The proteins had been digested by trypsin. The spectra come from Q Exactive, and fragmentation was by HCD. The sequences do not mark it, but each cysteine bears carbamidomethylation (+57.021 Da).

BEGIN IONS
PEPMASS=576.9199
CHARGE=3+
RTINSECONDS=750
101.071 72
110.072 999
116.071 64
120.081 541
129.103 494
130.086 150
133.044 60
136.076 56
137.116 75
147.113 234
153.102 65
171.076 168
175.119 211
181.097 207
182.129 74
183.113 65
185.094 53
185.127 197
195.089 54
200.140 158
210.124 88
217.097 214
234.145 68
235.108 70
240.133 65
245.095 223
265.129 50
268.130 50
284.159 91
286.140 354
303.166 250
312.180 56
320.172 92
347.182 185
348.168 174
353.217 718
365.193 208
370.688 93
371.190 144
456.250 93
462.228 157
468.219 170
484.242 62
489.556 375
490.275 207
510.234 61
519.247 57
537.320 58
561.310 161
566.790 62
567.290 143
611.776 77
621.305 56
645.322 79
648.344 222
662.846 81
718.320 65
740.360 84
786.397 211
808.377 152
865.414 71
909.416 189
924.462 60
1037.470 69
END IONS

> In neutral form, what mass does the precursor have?
1727.738 Da; that is (m/z − 1.00728) times 3.

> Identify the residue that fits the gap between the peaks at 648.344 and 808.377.
The separation is 160.033, consistent with cysteine (C) with carbamidomethylation at residue mass 160.031.

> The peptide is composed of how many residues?
Its length is 15 residues.

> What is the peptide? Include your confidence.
{"FDPM(ox)GQQTCSAHPAR(+10)": "98%"}

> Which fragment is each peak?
[(101.071, "immonium Q"), (110.072, "immonium H"), (120.081, "immonium F"), (133.044, "immonium C(cam)"), (185.127, "y1+"), (235.108, "a2+"), (245.095, "b2-H2O+"), (353.217, "y3+"), (489.556, "y13+++"), (490.275, "y4+"), (510.234, "y9-H2O++"), (519.247, "y9++"), (561.310, "y5+"), (611.776, "y11++"), (648.344, "y6+"), (808.377, "y7+"), (909.416, "y8+"), (1037.470, "y9+")]